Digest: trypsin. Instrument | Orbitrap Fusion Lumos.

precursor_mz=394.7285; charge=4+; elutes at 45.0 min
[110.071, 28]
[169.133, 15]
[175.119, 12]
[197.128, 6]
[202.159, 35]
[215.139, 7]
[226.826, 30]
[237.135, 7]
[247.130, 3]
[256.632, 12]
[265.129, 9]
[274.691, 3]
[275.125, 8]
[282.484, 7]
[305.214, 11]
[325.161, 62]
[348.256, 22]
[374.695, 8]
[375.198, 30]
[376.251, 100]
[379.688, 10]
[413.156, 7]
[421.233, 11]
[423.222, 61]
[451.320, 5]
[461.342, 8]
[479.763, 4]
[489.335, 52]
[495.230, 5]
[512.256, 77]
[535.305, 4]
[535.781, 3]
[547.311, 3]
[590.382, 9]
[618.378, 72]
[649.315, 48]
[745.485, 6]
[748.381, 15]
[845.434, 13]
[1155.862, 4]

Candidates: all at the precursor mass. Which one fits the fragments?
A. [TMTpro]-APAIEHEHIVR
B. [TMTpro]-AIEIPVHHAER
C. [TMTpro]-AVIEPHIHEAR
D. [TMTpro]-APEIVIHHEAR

Result: B, [TMTpro]-AIEIPVHHAER.

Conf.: 0.99
Marked peaks: imm. H at 110.071, internal-PV-CO at 169.133, y1 at 175.119, internal-PV at 197.128, internal-VH at 237.135, internal-HH-CO at 247.130, y4++ at 256.632, internal-HH at 275.125, y7+++ at 282.484, intact tag at 305.214, y5++ at 325.161, a1 at 348.256, y6++ at 374.695, y3 at 375.198, b1 at 376.251, y7++ at 423.222, a2 at 461.342, y8++ at 479.763, b2 at 489.335, y4-NH3 at 495.230, y4 at 512.256, a3 at 590.382, b3 at 618.378, y5 at 649.315, y6 at 748.381, y7 at 845.434